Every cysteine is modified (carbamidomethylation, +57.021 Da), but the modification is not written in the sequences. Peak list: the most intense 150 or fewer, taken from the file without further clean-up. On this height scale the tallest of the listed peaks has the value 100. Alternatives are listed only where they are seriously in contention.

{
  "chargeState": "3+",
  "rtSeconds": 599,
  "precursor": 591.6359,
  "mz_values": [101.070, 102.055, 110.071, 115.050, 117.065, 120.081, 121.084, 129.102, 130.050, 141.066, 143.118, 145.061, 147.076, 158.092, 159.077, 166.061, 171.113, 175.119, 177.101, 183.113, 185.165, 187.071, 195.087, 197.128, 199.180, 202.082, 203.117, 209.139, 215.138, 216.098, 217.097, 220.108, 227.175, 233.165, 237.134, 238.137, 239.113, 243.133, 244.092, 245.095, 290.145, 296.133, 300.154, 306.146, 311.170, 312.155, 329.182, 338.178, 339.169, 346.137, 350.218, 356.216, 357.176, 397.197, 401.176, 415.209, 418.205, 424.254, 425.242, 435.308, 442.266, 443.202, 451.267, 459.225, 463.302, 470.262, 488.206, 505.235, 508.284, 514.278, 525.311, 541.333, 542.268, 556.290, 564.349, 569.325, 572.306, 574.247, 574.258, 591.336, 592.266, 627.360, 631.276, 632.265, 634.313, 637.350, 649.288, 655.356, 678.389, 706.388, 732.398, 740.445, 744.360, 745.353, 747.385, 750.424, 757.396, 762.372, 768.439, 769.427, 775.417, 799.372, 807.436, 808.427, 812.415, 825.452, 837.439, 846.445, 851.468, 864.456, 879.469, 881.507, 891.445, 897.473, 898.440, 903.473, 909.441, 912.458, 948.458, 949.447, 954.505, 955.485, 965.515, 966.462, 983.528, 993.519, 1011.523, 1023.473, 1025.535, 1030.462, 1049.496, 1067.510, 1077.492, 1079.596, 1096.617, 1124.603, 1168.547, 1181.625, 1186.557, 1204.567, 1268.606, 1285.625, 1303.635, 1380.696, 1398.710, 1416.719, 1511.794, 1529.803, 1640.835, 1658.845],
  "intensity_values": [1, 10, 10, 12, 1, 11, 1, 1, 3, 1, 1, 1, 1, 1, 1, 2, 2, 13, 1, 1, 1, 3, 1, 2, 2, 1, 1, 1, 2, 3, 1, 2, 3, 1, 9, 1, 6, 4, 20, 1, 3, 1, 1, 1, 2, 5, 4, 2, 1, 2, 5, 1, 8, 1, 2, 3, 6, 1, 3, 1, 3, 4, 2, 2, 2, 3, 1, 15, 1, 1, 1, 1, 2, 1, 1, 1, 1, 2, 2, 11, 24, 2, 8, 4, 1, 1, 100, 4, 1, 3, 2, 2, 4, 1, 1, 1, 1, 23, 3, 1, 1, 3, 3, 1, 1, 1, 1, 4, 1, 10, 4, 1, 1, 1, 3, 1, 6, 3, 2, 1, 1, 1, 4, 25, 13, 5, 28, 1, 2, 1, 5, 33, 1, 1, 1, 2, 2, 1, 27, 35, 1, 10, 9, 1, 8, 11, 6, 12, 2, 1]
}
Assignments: 101.070 immonium Q | 102.055 immonium E | 110.071 immonium H | 115.050 b2 | 117.065 int(GS-CO) | 120.081 immonium F | 121.084 immonium F isotope | 141.066 int(TG-H2O) | 143.118 int(LG-CO) | 145.061 int(GS) | 158.092 y1-NH3 | 159.077 int(TG) | 171.113 int(LG) | 175.119 y1 | 187.071 int(GE) | 199.180 int(LL-CO) | 209.139 int(VH-CO) | 215.138 int(EL-CO) | 216.098 a3 | 227.175 int(LL) | 237.134 int(VH) | 238.137 int(VH) isotope | 239.113 int(HT) | 243.133 int(EL) | 244.092 b3 | 245.095 b3 isotope | 290.145 y2 | 296.133 int(HTG) | 300.154 int(GEL) | 306.146 int(TGF) | 329.182 a4 | 339.169 b4-H2O | 350.218 int(LVH) | 356.216 int(ELL) | 357.176 b4 | 401.176 y3-NH3 | 418.205 y3 | 442.266 a5 | 443.202 int(HTGF) | 451.267 int(LVHT) | 463.302 int(LLVH) | 470.262 b5 | 488.206 y4-NH3 | 505.235 y4 | 541.333 a6 | 569.325 b6 | 574.258 y5-H2O | 631.276 y6-H2O | 632.265 y6-NH3 | 649.288 y6 | 678.389 a7 | 706.388 b7 | 744.360 y7-H2O | 745.353 y7-NH3 | 762.372 y7 | 807.436 b8 | 846.445 b9-H2O | 864.456 b9 | 909.441 y8 | 948.458 y9-H2O | 966.462 y9 | 983.528 a10 | 993.519 b10-H2O | 1011.523 b10 | 1049.496 y10-H2O | 1067.510 y10 | 1096.617 a11 | 1124.603 b11 | 1181.625 b12 | 1186.557 y11-H2O | 1204.567 y11 | 1285.625 y12-H2O | 1303.635 y12 | 1398.710 y13-H2O | 1416.719 y13 | 1511.794 y14-H2O | 1529.803 y14 | 1640.835 y15-H2O | 1658.845 y15
Top candidate: GGELLVHTGFLGSSQDR, firm, 99%
Molecular formula: C76H121N23O26
Calculated monoisotopic mass: 1771.8853 Da
Bonds covered: 15 of 16
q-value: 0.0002
Observed mass: 1771.886 Da
Residues the ladder does not order: none

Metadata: Proteolysis was carried out with trypsin. Spectra were acquired on Orbitrap Fusion Lumos.